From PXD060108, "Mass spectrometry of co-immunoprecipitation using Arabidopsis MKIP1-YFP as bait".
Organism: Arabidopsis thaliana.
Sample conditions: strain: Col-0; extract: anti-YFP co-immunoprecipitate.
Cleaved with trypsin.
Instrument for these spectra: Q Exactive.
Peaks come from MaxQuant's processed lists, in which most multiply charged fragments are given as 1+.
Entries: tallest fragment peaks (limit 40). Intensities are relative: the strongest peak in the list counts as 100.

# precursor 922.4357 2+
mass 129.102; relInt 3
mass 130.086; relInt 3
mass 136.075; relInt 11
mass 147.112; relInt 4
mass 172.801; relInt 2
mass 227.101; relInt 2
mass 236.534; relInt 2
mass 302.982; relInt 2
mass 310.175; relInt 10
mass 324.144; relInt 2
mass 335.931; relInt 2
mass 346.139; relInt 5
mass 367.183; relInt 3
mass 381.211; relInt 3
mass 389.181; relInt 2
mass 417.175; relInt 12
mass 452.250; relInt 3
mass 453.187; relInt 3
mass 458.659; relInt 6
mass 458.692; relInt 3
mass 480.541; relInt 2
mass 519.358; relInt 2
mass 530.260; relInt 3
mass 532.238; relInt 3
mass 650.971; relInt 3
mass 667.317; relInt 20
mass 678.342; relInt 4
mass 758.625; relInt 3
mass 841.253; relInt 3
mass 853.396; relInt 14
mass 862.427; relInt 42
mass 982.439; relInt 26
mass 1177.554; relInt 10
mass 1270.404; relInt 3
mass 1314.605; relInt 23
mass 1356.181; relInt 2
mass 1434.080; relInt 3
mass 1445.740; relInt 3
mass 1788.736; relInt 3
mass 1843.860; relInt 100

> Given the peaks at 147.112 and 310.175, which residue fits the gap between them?
It works out to 163.063, which fits tyrosine (Y) (residue mass 163.063).

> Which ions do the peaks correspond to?
147.112: y1; 310.175: y2; 381.211: y3; 452.250: y4; 678.342: y6; 862.427: y8; 1177.554: y10; 1314.605: y11; 346.139: b3; 417.175: b4; 530.260: b5; 667.317: b6; 853.396: b7; 982.439: b8; 129.102: y1-H2O; 130.086: y1-NH3; 389.181: a4; 1843.860: p; 227.101: int EP; 324.144: int HW; 453.187: int HWE; 532.238: int PEAAY; 136.075: immonium Y

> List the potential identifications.
[Gln->pyro-Glu]-QAYAIHWEPSPEAAYK
Conf.: 0.99